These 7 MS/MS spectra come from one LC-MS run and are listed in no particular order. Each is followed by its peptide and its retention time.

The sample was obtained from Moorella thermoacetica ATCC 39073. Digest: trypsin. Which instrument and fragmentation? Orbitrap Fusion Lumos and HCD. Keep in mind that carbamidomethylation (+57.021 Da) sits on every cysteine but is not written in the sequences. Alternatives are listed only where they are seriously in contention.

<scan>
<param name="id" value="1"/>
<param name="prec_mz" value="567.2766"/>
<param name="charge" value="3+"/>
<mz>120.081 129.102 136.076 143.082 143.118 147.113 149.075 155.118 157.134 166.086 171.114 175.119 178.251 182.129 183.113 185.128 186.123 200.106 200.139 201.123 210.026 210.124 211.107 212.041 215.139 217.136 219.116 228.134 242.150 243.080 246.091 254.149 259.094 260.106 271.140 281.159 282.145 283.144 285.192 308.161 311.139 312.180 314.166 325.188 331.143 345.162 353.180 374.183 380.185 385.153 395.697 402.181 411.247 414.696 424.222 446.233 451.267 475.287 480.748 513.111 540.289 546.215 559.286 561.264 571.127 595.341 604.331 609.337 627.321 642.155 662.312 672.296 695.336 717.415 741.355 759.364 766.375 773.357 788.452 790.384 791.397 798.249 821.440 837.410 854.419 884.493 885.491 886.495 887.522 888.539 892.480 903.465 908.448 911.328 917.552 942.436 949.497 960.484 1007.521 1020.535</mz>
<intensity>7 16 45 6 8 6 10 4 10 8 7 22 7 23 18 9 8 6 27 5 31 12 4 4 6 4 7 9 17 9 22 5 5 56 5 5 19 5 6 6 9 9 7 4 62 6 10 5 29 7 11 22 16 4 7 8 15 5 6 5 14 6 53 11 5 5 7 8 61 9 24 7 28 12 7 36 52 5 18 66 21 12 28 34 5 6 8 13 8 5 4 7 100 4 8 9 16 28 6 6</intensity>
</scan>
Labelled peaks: 120.08: imm(F) | 129.10: y1-H2O+ | 136.08: imm(Y) | 147.11: y1+ | 186.12: b2+ | 200.14: y2-H2O+ | 201.12: y2-NH3+ | 380.19: y7++ | 414.70: y8-H2O++ | 446.23: y4+ | 561.26: y5+ | 609.34: b5+ | 662.31: y6+ | 741.36: y7-H2O+ | 759.36: y7+ | 837.41: b8-NH3+ | 854.42: b8+ | 942.44: y10-H2O+
Rank 1: GKYFLMGGSPTDNNAK 99%
Retention time: 42.0 min

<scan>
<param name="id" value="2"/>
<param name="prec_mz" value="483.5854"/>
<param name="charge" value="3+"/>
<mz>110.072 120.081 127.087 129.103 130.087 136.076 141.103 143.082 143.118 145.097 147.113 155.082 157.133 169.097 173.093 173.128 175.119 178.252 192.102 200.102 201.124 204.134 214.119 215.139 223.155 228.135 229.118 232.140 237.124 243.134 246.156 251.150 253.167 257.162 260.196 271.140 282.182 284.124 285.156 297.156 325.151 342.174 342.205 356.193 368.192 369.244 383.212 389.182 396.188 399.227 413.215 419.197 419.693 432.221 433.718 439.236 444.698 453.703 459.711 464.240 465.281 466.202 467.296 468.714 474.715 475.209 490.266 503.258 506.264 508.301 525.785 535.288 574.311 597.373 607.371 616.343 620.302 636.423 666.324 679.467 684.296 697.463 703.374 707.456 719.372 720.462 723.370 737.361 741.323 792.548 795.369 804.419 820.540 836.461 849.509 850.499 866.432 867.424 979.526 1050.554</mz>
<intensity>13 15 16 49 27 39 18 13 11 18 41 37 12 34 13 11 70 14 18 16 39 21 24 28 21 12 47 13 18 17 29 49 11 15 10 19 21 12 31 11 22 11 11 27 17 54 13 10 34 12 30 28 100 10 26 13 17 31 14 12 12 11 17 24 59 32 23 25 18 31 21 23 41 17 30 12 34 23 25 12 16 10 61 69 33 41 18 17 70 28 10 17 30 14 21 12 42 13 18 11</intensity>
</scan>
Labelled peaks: 110.07: imm(H) | 120.08: imm(F) | 145.10: a2+ | 155.08: b2-H2O+ | 173.09: b2+ | 175.12: y1+ | 232.14: y2+ | 284.12: b3-H2O+ | 383.21: y10+++ | 490.27: y8++ | 506.26: y4+ | 525.79: y9++ | 574.31: y10++ | 620.30: y5+ | 719.37: y6+ | 866.43: y7+ | 979.53: y8+ | 1050.55: y9+
Rank 1: ATEPALFVNHHGR 99%
Probable co-eluting peptide: YTSLAADAR (2+), giving 246.16: y2+ | 432.22: y4+ | 503.26: y5+ | 616.34: y6+ | 703.37: y7+ | 804.42: y8+
Retention time: 21.4 min

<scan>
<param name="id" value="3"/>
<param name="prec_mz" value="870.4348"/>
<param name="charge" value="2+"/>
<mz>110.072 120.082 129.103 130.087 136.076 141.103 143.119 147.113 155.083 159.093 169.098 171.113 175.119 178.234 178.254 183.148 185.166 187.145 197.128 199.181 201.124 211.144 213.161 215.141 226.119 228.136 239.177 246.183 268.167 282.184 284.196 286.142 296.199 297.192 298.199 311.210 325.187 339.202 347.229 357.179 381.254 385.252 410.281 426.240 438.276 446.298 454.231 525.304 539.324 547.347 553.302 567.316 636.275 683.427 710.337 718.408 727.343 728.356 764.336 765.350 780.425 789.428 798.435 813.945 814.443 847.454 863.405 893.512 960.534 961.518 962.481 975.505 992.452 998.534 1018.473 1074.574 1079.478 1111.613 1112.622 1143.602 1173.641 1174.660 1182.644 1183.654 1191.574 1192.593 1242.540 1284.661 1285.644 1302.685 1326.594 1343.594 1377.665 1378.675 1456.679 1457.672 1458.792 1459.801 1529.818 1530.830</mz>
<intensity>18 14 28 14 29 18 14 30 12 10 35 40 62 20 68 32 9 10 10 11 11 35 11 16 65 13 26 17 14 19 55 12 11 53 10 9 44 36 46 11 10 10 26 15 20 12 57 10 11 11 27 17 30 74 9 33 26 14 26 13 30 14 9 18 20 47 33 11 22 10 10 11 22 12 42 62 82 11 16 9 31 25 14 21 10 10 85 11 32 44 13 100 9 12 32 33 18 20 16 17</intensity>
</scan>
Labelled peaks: 136.08: imm(Y) | 143.12: a2+ | 171.11: b2+ | 175.12: y1+ | 284.20: b3+ | 357.18: int EVQ | 636.28: y5+ | 764.34: y6+ | 863.41: y7+ | 992.45: y8+ | 1079.48: y9+ | 1242.54: y10+ | 1343.59: y11+ | 1456.68: y12+ | 1457.67: y12+ isotope
Rank 1: VAIITYSEVQSCVDR 99%
Probable co-eluting peptide: IPAGVEVNIEGNTVTVK (2+), giving 147.11: y1+ | 211.14: b2+ | 246.18: y2+ | 339.20: b4+ | 347.23: y3+ | 446.30: y4+ | 547.35: y5+ | 567.32: b6+ | 718.41: y7+ | 780.43: b8+ | 847.45: y8+ | 893.51: b9+ | 960.53: y9+ | 1074.57: y10+ | 1173.64: y11+ | 1302.69: y12+ | 1529.82: y15+
Retention time: 74.4 min

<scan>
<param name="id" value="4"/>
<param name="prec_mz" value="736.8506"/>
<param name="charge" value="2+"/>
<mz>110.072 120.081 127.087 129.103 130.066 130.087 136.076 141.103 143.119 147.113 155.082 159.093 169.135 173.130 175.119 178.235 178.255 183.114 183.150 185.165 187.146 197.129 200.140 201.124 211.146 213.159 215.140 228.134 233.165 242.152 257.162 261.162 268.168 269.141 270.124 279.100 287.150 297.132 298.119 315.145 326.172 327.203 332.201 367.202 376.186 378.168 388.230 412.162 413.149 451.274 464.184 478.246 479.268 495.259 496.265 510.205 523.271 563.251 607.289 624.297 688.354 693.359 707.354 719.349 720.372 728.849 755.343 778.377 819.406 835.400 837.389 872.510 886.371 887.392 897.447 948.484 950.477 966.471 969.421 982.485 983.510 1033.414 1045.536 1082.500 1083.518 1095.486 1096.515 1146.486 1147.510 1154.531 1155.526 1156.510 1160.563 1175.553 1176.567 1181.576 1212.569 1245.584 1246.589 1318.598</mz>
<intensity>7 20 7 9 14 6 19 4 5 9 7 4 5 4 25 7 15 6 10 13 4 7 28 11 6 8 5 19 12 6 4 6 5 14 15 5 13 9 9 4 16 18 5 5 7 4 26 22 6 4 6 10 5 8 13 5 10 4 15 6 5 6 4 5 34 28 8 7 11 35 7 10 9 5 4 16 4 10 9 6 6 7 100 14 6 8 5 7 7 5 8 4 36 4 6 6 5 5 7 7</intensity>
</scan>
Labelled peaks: 129.10: y1-H2O+ | 130.09: y1-NH3+ | 136.08: imm(Y) | 147.11: y1+ | 200.14: a2+ | 228.13: b2+ | 327.20: b3+ | 367.20: y3+ | 378.17: y7++ | 495.26: y5+ | 624.30: y6+ | 755.34: y7+ | 886.37: y8+ | 969.42: y9-CH4SO+ | 1033.41: y9+ | 1082.50: y10-CH4SO+ | 1146.49: y10+ | 1181.58: y11-CH4SO+ | 1245.58: y11+ | 1246.59: y11+ isotope
Rank 1: NLVIM(ox)MMEGAGYK 85%; or NLVIMM(ox)MEGAGYK 10%
The site of the modification is ambiguous.
Retention time: 96.2 min

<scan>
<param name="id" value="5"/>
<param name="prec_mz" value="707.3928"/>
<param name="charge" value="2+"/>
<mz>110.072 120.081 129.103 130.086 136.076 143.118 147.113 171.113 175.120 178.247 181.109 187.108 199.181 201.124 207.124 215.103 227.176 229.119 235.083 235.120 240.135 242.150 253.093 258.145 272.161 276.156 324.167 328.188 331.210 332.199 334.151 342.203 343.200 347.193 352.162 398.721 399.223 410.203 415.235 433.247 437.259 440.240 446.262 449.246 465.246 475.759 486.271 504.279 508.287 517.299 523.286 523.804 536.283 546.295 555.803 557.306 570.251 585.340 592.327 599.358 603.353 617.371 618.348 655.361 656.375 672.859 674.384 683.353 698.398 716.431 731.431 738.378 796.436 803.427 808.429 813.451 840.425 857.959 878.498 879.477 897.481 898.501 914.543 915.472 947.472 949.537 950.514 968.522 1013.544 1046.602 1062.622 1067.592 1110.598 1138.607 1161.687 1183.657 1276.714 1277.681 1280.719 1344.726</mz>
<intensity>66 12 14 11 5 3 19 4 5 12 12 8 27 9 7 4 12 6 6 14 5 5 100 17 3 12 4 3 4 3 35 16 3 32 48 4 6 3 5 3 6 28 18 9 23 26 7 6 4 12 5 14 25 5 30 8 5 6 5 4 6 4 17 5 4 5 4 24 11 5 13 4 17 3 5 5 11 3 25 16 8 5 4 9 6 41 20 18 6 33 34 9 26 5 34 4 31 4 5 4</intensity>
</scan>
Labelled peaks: 110.07: imm(H) | 120.08: imm(F) | 129.10: y1-H2O+ | 130.09: y1-NH3+ | 143.12: int AV-CO | 147.11: y1+ | 171.11: int AV | 187.11: int DV-CO | 215.10: int DV | 235.08: b2-H2O+ | 242.15: int AVA | 253.09: b2+ | 258.15: y2-H2O+ | 272.16: int TAV | 276.16: y2+ | 324.17: a3+ | 328.19: int DVL | 332.20: int LAF | 334.15: b3-H2O+ | 343.20: int TAVA | 347.19: y3+ | 352.16: b3+ | 398.72: b7++ | 399.22: int DVLA | 433.25: int AFLT | 440.24: b8-H2O++ | 446.26: y4+ | 449.25: b8++ | 465.25: b4+ | 475.76: b9-H2O++ | 508.29: a5+ | 517.30: y5+ | 536.28: b5+ | 618.35: y6+ | 655.36: a6+ | 683.35: b6+ | 731.43: y7+ | 796.44: b7+ | 878.50: y8+ | 879.48: b8-H2O+ | 897.48: b8+ | 949.54: y9+ | 950.51: b9-H2O+ | 968.52: b9+ | 1062.62: y10+ | 1067.59: b10+ | 1161.69: y11+ | 1276.71: y12+
Rank 1: HDVLAFLTAVAEK 99%
Retention time: 93.8 min

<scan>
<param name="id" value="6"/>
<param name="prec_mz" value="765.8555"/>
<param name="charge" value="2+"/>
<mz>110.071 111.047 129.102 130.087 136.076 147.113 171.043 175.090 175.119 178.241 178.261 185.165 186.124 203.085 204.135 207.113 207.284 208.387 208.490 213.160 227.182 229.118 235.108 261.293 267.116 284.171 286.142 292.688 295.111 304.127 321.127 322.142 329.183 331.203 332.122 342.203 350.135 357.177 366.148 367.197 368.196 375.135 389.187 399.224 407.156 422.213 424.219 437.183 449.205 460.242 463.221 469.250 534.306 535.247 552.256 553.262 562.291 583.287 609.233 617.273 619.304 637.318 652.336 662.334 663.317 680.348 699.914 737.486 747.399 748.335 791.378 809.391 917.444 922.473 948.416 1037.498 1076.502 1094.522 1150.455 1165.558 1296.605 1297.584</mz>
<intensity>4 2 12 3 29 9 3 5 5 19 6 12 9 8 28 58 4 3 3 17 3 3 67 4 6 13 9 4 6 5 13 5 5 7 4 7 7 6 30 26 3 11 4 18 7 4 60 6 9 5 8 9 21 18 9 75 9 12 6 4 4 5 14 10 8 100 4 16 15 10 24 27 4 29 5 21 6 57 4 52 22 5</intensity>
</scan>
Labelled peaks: 110.07: imm(H) | 129.10: y1-H2O+ | 130.09: y1-NH3+ | 136.08: imm(Y) | 147.11: y1+ | 175.09: int MA-CO | 203.09: int MA | 207.11: a2+ | 229.12: int DI | 235.11: b2+ | 267.12: int YM-CO | 284.17: y2+ | 286.14: int GDI | 295.11: int YM | 357.18: int AGDI | 366.15: b3+ | 375.14: int MAGD | 437.18: b4+ | 469.25: y5+ | 583.29: y6+ | 609.23: b6+ | 663.32: y7-NH3+ | 680.35: y7+ | 791.38: y8-H2O+ | 809.39: y8+ | 922.47: y9+ | 948.42: b9+ | 1037.50: y10+ | 1076.50: y11-H2O+ | 1094.52: y11+ | 1165.56: y12+ | 1296.61: y13+
Rank 1: AYMAGDIEPNGGAHK 99%
Retention time: 25.6 min

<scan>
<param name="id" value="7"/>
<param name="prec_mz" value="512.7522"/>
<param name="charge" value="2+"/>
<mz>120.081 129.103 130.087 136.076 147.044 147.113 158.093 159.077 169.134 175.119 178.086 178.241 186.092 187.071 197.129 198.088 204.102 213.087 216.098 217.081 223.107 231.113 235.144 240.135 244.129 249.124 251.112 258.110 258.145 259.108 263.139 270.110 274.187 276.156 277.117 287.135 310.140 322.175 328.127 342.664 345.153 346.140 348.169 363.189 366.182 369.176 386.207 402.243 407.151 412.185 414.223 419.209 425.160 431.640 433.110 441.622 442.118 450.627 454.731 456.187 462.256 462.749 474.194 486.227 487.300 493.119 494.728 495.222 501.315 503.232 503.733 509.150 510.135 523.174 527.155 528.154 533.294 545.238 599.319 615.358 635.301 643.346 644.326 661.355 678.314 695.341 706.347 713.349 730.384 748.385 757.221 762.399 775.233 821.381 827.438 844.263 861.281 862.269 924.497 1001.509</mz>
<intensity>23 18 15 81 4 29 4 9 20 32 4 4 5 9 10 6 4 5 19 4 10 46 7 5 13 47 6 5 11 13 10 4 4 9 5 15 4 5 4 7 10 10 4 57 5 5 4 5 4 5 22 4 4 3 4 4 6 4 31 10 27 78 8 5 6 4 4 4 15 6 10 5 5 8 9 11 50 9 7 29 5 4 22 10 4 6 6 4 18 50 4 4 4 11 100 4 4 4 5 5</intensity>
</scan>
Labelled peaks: 120.08: imm(F) | 129.10: y1-H2O+ | 130.09: y1-NH3+ | 147.11: y1+ | 249.12: a2+ | 258.15: y2-H2O+ | 259.11: b2-H2O+ | 276.16: y2+ | 277.12: b2+ | 287.14: int SQA | 322.18: y6-H2O++ | 346.14: b3-H2O+ | 363.19: y3+ | 366.18: y7-NH3++ | 386.21: int SQAV | 462.26: y4+ | 474.19: b4-H2O+ | 533.29: y5+ | 545.24: b5-H2O+ | 643.35: y6-H2O+ | 644.33: y6-NH3+ | 661.36: y6+ | 748.39: y7+
Rank 1: EFSQAVSEK 99%
Probable co-eluting peptide: VPPDQAIQR (2+), giving 175.12: y1+ | 197.13: b2+ | 487.30: y4+ | 615.36: y5+ | 730.38: y6+ | 827.44: y7+ | 924.50: y8+
Retention time: 18.2 min